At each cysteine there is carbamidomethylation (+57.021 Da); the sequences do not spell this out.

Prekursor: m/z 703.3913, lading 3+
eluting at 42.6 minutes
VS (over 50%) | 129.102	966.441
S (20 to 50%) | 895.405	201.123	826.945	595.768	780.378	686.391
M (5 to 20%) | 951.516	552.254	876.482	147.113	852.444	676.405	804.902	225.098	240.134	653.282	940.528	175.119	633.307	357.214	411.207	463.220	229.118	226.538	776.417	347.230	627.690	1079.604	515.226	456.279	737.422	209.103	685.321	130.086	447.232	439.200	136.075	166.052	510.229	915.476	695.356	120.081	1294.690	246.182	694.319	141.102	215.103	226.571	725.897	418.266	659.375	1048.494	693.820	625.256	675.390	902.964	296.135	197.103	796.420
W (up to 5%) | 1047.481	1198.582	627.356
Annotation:
* 147.113 = y1
* 246.182 = y2
* 347.230 = y3
* 418.266 = y4
* 737.422 = y7
* 852.444 = y8
* 951.516 = y9
* 1079.604 = y10
* 1294.690 = y12
* 725.897 = y14 2+
* 776.417 = y15 2+
* 826.945 = y16 2+
* 876.482 = y17 2+
* 940.528 = y18 2+
* 627.356 = y18 3+
* 229.118 = b2
* 357.214 = b3
* 456.279 = b4
* 796.420 = b15 2+
* 129.102 = y1-H2O
* 130.086 = y1-NH3
* 201.123 = a2
* 136.075 = immonium Y
* 627.690 = y18 3+ isotope
Top candidate: VEKVTTGVSQKVDGYVATVK
Estimated confidence: 99%
Other contenders: none in contention
Modifications: none; Chemical formula: C93H158N24O31; Theoretical neutral mass: 2107.1525 Da; Bonds covered: 15 of 19; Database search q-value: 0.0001; Species: Fervidobacterium pennivorans; Measured neutral mass: 2107.152 Da

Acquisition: Sample organism: Fervidobacterium pennivorans DSM 9078. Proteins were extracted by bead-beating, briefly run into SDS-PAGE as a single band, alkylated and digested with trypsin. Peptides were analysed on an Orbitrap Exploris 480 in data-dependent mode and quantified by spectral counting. Sample details: strain: DSM 9078; genome: CP003260. Proteins were digested with trypsin. Instrument for these spectra: Orbitrap Exploris 480.